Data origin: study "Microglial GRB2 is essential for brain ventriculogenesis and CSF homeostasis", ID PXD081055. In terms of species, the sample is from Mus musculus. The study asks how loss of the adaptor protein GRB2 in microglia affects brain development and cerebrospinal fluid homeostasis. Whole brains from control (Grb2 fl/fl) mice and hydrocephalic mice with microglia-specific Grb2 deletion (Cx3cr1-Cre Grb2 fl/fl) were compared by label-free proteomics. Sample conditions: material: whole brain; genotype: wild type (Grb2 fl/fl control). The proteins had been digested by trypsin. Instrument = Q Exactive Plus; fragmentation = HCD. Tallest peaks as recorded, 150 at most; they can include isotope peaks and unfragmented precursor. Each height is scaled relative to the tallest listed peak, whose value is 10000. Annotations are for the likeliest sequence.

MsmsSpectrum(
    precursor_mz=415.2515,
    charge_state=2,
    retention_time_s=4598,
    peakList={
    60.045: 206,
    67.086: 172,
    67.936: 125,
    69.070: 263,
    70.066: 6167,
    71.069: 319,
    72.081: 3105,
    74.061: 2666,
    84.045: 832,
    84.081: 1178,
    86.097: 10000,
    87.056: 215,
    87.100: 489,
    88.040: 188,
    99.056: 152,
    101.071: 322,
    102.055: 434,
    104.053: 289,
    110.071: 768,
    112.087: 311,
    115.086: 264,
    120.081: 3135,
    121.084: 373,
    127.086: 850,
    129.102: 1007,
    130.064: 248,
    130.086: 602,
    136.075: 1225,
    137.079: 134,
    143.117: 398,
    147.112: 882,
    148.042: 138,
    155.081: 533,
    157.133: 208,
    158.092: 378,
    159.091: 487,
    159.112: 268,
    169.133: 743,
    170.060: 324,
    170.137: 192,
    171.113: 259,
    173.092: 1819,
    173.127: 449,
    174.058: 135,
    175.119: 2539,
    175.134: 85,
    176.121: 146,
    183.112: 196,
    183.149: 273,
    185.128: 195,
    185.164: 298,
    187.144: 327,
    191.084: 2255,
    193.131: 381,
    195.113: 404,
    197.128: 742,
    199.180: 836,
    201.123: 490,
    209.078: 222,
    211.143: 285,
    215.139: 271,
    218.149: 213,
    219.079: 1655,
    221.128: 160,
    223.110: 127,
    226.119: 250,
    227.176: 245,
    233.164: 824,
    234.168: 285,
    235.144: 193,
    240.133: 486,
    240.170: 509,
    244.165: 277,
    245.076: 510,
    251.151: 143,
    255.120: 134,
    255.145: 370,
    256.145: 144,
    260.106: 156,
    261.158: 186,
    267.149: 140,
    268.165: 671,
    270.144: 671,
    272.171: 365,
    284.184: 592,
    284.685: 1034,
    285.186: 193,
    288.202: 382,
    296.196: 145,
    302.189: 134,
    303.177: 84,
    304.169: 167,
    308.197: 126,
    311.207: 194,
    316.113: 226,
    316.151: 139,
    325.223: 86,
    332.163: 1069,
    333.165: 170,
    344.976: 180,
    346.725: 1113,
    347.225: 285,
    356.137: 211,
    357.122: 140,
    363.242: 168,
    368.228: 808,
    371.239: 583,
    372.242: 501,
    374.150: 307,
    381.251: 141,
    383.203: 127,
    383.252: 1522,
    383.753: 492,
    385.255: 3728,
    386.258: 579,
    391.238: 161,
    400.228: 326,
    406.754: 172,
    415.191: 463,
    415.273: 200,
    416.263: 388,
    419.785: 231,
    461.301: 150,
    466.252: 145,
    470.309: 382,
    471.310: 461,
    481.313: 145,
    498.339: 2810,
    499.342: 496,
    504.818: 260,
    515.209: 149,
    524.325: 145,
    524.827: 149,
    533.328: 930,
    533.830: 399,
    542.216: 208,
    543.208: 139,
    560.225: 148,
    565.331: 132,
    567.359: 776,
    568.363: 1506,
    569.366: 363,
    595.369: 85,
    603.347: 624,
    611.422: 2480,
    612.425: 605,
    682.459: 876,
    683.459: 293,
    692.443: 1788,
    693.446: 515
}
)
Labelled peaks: 86.097 -> immonium L/I, 70.066 -> immonium P, 385.255 -> y3, 498.339 -> y4, 175.119 -> y1, 611.422 -> y5, 191.084 -> a2, 219.079 -> b2, 383.252 -> p-CH4SO²⁺, 332.163 -> b3, 682.459 -> y6, 199.180 -> int(LL-CO), 368.228 -> y3-NH3, 268.165 -> b3-CH4SO, 612.425 -> y5+i, 386.258 -> y3+i, 155.081 -> b2-CH4SO, 499.342 -> y4+i, 383.753 -> p-CH4SO²⁺+i, 87.100 -> immonium L/I+i, 288.202 -> y2, 158.092 -> y1-NH3, 71.069 -> immonium P+i, 112.087 -> immonium R-NH3, 683.459 -> y6+i, 104.053 -> immonium M, 211.143 -> int(LP), 183.149 -> int(LP-CO), 227.176 -> int(LL), 157.133 -> int(AL-CO), 185.128 -> int(AL), 333.165 -> b3+i, 304.169 -> a3, 176.121 -> y1+i, 481.313 -> y4-NH3, 381.251 -> b4-CH4SO
Top candidate: M[Oxidation]ALLPLR
Confidence: 0.99
Molecular formula: C37H68N10O9S
Cleavages seen: 6 of 6
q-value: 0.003
Source protein: Actin-related protein 2/3 complex subunit 3 (Arpc3, Q9JM76)
Measured neutral mass: 828.488 Da
Specificity: one end was not made by the enzyme
Stretches of unproven order: none